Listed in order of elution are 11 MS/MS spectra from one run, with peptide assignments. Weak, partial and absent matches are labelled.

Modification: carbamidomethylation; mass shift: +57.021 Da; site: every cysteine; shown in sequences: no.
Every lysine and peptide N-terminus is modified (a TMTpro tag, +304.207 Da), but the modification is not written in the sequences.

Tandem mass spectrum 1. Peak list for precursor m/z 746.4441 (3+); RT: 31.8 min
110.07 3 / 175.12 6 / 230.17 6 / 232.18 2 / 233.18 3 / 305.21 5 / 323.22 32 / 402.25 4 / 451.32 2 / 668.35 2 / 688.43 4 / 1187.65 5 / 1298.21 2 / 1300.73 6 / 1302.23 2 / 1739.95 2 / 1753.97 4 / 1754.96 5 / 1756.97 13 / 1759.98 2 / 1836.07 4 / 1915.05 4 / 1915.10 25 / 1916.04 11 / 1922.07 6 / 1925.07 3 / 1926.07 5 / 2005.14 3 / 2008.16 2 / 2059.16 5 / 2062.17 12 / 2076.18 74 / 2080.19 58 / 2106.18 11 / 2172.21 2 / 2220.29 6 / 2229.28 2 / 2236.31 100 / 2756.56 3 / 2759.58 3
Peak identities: -
Call: unassigned

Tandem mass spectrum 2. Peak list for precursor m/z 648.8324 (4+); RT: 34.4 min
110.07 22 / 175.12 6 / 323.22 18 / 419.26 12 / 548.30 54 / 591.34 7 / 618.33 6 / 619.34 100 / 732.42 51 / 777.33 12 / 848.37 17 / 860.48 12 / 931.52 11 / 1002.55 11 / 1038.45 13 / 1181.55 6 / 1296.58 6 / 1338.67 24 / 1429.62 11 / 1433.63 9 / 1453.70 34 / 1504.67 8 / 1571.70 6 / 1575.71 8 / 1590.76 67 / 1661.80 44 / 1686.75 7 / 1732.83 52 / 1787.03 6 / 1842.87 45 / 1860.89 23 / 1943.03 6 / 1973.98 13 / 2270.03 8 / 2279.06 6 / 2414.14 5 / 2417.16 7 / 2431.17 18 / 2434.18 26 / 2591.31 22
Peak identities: -
Call: no peptide assigned

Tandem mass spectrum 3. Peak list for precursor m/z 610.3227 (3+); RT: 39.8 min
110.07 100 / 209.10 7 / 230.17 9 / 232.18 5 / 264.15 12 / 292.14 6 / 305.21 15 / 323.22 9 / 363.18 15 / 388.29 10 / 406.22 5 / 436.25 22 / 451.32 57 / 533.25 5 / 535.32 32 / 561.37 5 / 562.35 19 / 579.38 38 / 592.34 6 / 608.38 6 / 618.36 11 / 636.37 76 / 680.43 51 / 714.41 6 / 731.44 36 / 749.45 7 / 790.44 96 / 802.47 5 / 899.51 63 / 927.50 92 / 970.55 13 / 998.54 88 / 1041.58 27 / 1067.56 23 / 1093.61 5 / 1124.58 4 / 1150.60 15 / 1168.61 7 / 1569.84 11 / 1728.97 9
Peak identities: -
Call: unassigned

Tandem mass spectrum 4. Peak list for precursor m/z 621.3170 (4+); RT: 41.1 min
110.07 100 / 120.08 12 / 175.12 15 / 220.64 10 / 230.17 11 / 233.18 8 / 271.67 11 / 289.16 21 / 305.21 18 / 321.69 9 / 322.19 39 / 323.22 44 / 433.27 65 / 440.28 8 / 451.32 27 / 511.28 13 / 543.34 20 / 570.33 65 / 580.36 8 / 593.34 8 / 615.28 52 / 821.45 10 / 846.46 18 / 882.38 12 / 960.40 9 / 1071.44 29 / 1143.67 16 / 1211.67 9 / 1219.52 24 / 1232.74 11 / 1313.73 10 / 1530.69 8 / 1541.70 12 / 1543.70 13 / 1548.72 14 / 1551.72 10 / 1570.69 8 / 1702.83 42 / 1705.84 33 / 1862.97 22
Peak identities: -
Call: none found

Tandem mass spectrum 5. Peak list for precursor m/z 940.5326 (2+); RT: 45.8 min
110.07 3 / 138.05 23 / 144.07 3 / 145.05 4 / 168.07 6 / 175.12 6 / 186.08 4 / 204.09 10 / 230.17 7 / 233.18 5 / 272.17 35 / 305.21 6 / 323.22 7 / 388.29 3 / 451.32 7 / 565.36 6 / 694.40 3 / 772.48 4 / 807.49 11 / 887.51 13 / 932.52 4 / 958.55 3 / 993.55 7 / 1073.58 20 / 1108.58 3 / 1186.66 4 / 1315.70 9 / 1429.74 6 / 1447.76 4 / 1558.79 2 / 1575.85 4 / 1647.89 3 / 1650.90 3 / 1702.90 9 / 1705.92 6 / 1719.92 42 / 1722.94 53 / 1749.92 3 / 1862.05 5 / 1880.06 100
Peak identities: -
Call: no reliable match

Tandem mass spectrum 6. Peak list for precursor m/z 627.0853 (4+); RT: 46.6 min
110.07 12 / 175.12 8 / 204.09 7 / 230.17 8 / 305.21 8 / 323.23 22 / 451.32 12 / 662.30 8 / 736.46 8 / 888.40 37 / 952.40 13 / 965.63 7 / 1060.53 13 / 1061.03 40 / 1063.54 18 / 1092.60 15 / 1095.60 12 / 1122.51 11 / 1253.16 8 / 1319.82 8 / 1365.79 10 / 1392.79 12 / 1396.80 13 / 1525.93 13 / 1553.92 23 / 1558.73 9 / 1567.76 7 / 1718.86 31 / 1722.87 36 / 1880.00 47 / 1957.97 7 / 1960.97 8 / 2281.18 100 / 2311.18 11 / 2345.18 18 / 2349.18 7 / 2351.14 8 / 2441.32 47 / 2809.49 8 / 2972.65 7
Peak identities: -
Call: unassigned

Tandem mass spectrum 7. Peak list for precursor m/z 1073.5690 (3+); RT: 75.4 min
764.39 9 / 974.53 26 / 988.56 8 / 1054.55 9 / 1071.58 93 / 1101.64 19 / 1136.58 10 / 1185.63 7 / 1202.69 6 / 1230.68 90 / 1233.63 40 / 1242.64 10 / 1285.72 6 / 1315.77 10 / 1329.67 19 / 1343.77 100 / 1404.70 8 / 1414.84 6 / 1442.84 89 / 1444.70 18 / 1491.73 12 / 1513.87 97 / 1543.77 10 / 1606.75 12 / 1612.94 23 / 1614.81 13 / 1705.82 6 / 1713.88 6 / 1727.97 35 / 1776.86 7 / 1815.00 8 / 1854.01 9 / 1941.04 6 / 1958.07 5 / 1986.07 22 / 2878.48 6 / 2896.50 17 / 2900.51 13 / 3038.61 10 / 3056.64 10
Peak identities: -
Call: unidentified

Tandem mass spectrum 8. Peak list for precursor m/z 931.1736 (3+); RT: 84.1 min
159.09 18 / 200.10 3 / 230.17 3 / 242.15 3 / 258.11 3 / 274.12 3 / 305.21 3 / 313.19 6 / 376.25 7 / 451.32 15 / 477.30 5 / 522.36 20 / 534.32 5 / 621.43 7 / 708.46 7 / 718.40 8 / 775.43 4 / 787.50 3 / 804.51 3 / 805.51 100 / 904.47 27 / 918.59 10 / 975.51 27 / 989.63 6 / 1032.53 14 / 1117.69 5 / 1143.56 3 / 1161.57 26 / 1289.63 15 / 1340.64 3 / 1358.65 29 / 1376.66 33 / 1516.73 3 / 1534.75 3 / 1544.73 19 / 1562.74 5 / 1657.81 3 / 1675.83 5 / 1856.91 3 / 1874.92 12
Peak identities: -
Call: unidentified

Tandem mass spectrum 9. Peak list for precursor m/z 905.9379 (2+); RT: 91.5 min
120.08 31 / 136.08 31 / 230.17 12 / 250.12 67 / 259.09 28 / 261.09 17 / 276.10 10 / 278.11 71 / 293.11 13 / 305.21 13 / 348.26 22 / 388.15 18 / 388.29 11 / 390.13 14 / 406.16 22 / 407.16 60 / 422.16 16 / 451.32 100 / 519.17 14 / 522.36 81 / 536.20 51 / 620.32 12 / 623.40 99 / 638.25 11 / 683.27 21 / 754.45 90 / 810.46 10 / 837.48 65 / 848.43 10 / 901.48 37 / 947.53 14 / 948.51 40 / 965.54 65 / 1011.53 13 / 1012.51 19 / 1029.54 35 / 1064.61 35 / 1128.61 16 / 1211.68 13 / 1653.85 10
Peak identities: -
Call: no peptide assigned

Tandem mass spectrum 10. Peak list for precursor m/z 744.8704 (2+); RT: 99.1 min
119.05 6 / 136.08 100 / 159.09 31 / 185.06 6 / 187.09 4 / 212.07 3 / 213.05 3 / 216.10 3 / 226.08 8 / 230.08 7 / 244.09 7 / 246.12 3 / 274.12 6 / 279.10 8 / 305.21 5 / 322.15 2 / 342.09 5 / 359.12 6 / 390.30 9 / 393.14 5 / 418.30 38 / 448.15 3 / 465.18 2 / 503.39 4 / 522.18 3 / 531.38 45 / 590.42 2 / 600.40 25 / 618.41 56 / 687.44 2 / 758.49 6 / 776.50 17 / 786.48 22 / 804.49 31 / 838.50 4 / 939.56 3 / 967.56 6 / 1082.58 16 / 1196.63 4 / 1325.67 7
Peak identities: -
Call: no reliable match

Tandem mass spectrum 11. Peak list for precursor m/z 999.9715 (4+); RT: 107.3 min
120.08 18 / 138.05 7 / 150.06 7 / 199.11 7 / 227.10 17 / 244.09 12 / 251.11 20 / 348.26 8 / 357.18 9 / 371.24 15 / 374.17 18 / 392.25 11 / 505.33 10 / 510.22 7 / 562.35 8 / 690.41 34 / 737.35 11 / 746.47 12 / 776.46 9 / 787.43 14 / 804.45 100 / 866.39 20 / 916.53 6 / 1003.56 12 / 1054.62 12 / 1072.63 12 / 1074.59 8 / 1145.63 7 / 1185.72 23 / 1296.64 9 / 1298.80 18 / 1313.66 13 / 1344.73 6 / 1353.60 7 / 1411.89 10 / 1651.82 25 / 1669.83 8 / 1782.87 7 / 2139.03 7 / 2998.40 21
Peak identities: -
Call: no peptide assigned

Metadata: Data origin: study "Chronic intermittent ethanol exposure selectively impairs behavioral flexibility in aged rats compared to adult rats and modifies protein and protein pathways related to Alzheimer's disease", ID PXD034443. Organism(s): Rattus norvegicus. The sample: material: hippocampus; time: aged (70 weeks old at start); tmt mix: ethanol gavage and water gavage rats; fraction: 17. The protein sample was treated with trypsin for digestion. Acquisition was done on Q Exactive HF.